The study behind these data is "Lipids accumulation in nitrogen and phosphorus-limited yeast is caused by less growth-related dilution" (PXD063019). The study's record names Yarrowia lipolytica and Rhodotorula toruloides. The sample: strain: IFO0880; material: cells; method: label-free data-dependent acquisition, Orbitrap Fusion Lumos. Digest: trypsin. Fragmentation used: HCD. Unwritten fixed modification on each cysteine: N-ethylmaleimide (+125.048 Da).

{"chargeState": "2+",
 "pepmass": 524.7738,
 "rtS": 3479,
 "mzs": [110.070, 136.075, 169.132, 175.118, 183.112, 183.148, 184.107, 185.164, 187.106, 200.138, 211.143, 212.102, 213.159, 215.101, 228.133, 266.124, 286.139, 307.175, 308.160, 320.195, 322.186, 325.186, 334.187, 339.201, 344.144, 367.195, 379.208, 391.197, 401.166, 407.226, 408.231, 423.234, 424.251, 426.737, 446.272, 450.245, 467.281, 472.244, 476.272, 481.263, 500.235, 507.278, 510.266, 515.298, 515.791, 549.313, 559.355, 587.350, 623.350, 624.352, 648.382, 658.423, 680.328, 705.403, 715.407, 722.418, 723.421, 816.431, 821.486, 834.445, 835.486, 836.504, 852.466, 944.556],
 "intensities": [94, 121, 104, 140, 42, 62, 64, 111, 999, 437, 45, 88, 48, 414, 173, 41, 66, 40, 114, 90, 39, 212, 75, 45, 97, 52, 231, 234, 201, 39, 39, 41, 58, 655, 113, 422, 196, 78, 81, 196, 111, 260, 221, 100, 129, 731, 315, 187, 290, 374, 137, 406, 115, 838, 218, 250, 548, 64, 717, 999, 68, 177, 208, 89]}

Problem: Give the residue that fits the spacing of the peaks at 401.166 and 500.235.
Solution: For a gap of 99.069, the match is valine (V), with residue mass 99.068.

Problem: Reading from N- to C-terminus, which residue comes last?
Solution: R, that is, arginine.

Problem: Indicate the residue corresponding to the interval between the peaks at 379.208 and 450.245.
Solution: Observed difference: 71.037. Matching residue: alanine (A). Residue mass: 71.037.

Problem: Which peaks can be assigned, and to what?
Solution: y1 at 175.118 | a2 at 187.106 | b2 at 215.101 | int. VAG at 228.133 | int. VEG at 286.139 | y2 at 322.186 | b3 at 344.144 | y3 at 379.208 | b4 at 401.166 | y4 at 450.245 | b5 at 500.235 | y5 at 549.313 | y6 at 648.382 | y7 at 705.403 | y8-H2O at 816.431 | y8 at 834.445

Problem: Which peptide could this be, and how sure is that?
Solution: DVEGVVAGFR [0.99]
Another precursor seems to contribute: NPIVLSTFR, 2+, precursor 523.80. Ions: b2 at 212.102 | b3 at 325.186 | y3 at 423.234 | b4 at 424.251 | y4 at 510.266 | y5 at 623.350 | y6 at 722.418